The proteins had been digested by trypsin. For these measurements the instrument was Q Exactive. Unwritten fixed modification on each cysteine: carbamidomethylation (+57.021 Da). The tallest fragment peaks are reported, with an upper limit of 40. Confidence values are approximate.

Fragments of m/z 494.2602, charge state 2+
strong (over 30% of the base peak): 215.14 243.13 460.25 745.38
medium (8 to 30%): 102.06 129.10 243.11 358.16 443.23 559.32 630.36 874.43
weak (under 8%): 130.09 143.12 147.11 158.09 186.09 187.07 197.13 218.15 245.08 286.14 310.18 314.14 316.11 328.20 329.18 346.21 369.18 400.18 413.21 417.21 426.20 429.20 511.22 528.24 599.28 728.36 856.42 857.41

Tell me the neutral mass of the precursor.
Using (m/z − 1.00728) × 2, the mass is 986.506 Da.

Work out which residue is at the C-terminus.
Lysine, K.

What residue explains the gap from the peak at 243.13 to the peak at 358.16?
The two peaks differ by 115.03; this matches aspartate (D), residue mass 115.03.

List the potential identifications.
LEDAVNQAK, 0.99

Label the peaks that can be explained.
m/z 102.06: immonium E
m/z 129.10: y1-H2O
m/z 130.09: y1-NH3
m/z 147.11: y1
m/z 187.07: internal DA
m/z 215.14: a2
m/z 218.15: y2
m/z 243.11: internal NQ
m/z 243.13: b2
m/z 245.08: internal ED
m/z 286.14: internal DAV
m/z 314.14: internal NQA
m/z 316.11: internal EDA
m/z 328.20: y3-H2O
m/z 329.18: y3-NH3
m/z 346.21: y3
m/z 358.16: b3
m/z 400.18: internal DAVN
m/z 413.21: internal AVNQ
m/z 443.23: y4-NH3
m/z 460.25: y4
m/z 559.32: y5
m/z 630.36: y6
m/z 728.36: y7-NH3
m/z 745.38: y7
m/z 856.42: y8-H2O
m/z 857.41: y8-NH3
m/z 874.43: y8